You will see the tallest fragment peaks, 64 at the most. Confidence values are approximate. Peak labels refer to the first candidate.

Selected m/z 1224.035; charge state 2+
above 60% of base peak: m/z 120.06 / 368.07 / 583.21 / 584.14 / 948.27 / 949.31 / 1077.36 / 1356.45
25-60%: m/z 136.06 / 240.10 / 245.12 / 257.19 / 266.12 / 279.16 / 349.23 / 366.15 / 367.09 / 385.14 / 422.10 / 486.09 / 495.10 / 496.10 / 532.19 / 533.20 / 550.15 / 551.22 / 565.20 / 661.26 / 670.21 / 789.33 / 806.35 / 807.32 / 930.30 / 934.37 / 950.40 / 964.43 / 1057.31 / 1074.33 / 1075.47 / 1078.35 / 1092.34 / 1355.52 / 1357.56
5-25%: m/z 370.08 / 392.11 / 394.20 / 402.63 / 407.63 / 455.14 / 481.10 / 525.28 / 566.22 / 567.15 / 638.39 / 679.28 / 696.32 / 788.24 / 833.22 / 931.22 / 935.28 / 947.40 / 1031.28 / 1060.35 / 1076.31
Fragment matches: 279.16 [y2]; 1355.52 [y12]; 422.10 [b5]; 550.15 [b6]; 806.35 [b8]; 934.37 [b9]; 1092.34 [b11]; 532.19 [b6-H2O]; 533.20 [b6-NH3]; 661.26 [b7-NH3]; 788.24 [b8-H2O]; 789.33 [b8-NH3]; 394.20 [a5]; 120.06 [imm(F)]; 136.06 [imm(Y)]; 807.32 [b8 isotope]
Proposed sequence: SGGGYQQQQSAPPATTDSYDEFL
P(correct): 0.90
Mods: none; Residues whose order the peaks leave open: S1-Y5, S10-A11, P12-E21, F22-L23

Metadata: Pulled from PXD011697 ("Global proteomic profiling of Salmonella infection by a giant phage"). Organism(s): Salmonella phage SPN3US. Sample conditions: material: cells; medium: M9CA medium with glucose. The protease here was trypsin. The instrument was Orbitrap Fusion Lumos. Fragment m/z values are accurate only to about 0.5.